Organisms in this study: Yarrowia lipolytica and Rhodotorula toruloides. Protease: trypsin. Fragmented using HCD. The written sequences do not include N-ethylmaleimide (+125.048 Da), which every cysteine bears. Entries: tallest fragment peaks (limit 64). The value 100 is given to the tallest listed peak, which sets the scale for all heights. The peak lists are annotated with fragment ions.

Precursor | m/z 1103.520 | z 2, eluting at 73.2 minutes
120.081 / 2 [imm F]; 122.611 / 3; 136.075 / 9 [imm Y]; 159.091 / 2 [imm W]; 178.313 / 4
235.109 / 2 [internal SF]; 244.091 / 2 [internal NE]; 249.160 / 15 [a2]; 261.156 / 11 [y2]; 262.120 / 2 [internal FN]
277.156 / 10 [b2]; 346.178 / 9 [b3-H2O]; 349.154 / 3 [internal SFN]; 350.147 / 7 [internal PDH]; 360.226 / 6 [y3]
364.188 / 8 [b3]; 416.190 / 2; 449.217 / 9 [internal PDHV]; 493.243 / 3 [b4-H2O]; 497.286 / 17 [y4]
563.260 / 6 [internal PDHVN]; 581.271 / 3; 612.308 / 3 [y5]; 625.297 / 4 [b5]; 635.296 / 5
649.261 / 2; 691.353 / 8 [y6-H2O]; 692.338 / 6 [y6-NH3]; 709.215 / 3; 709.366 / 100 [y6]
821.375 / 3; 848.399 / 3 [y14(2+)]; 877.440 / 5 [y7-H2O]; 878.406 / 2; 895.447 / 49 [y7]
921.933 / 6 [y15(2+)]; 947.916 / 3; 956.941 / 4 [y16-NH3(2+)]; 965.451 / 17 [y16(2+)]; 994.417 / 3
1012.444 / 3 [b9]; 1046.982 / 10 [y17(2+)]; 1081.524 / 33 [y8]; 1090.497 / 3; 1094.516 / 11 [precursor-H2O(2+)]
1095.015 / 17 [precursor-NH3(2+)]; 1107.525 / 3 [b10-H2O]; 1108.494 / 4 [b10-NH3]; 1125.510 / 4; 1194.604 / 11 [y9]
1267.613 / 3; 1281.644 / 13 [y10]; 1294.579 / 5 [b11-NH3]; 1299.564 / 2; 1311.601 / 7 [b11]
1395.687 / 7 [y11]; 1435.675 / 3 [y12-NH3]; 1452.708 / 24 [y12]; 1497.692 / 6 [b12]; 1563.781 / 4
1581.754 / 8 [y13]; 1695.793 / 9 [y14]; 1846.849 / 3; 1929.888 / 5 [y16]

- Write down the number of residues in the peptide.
  Its length is 18 residues.

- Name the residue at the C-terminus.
  Lysine, symbol K.

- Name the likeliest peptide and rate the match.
  IYSFNEGNSLWWPDHVNK 0.99

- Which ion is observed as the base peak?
  mz=709.366; ion=y6; description=the last 6 residues (PDHVNK), charge 1+

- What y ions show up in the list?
  y2, y3, y4, y5, y6, y7, y8, y9, y10, y11, y12, y13, y14, y15, y16 and y17.

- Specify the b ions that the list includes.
  b2, b3, b5, b9, b11 and b12.